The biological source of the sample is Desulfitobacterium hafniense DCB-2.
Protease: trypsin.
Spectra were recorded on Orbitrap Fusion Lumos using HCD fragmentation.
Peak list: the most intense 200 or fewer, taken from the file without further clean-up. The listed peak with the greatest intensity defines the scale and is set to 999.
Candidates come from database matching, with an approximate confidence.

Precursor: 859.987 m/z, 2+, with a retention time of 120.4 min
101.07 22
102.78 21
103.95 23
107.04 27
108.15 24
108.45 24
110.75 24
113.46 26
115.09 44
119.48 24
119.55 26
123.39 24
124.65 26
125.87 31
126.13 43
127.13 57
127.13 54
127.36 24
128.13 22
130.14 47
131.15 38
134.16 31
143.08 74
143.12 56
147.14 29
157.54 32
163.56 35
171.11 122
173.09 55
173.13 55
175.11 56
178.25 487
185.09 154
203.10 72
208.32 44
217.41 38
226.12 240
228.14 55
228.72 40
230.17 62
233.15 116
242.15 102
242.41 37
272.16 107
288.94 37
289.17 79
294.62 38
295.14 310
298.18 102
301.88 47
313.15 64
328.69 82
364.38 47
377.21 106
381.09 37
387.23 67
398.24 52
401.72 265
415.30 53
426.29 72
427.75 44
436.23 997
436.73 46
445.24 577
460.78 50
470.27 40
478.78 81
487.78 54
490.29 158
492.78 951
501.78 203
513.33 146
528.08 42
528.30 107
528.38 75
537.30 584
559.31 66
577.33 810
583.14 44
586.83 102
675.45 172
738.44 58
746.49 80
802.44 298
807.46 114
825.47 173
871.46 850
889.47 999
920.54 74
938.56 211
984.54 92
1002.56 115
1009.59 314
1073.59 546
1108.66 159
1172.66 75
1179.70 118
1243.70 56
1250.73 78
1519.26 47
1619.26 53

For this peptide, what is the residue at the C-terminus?
L/I = leucine or isoleucine.

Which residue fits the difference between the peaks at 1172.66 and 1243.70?
The match is alanine (A): gap 71.04, residue mass 71.04.

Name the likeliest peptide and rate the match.
(+229.16)-M(+15.99)ISPQSIAVAAATTL
Est. probability: 0.99

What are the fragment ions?
y2+ 233.15
b1+ 377.21
b2+ 490.29
b3+ 577.33
b5+ 802.44
b6+ 889.47
b7+ 1002.56
b8+ 1073.59
b9+ 1172.66
b10+ 1243.70
y4-H2O+ 387.23
b2-CH4SO+ 426.29
b3-CH4SO+ 513.33
b3-H2O+ 559.31
b5-CH4SO+ 738.44
b6-CH4SO+ 825.47
b6-H2O+ 871.46
b7-CH4SO+ 938.56
b7-H2O+ 984.54
b8-CH4SO+ 1009.59
b9-CH4SO+ 1108.66
b10-CH4SO+ 1179.70
b11-CH4SO+ 1250.73
int AVA 242.15
int SIA 272.16
int SPQ-H2O 295.14
int ISP 298.18
int SPQ 313.15
imm. Q 101.07
cleaved tag 230.17
reporter ion 126.13
reporter ion 127.13
reporter ion 127.13
reporter ion 128.13
reporter ion 130.14
reporter ion 131.15

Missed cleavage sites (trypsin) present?
No, none.